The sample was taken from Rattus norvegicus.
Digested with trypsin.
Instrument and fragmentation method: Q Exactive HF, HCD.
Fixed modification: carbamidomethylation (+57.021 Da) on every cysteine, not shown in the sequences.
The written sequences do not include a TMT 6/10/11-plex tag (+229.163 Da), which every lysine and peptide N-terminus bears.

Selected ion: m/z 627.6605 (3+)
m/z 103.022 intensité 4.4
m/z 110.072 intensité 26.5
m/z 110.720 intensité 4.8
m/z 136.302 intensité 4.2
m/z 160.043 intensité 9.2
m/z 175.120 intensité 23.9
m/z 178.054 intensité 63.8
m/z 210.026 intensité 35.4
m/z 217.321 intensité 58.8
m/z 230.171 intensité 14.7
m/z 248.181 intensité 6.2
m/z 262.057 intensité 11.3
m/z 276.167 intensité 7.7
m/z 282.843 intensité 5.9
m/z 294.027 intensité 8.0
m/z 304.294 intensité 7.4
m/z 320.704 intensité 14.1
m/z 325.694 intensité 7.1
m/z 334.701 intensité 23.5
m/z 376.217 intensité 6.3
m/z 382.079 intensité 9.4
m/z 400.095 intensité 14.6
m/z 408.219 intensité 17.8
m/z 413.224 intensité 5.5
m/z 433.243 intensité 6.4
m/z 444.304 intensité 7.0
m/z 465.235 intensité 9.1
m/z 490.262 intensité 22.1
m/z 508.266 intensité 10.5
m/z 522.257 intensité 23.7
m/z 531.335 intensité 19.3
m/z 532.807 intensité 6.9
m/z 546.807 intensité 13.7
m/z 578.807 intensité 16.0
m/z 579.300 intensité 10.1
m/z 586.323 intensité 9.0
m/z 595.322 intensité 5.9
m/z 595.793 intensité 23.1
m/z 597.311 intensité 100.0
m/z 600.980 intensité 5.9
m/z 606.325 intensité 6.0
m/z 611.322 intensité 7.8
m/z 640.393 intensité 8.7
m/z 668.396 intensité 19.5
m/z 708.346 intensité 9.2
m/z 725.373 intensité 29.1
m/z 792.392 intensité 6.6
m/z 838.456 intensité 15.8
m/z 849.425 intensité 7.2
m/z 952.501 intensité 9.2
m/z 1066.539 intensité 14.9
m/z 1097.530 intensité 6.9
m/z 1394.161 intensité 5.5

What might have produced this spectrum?
LTSHM[+15.9949]NNLQPSHTR, very strong

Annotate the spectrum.
mz,ion
110.072,imm H
175.120,y1
230.171,intact tag
276.167,y2
325.694,b4-H2O²⁺
334.701,b4²⁺
408.219,b5²⁺
413.224,y3
444.304,b2
465.235,b6²⁺
522.257,b7²⁺
531.335,b3
578.807,b8²⁺
579.300,y5-H2O
597.311,y5
606.325,precursor-CH4SO³⁺
668.396,b4
708.346,y6-NH3
725.373,y6
838.456,y7
952.501,y8
1066.539,y9

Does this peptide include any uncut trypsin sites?
No missed cleavages.

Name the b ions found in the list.
b2, b3, b4, b5, b6, b7 and b8.

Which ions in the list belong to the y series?
y1, y2, y3, y5, y6, y7, y8 and y9.

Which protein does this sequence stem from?
NADH-ubiquinone oxidoreductase chain 4 (Mt-nd4, P05508), residues 419 to 432; the same sequence is also encoded elsewhere (other genes: 2).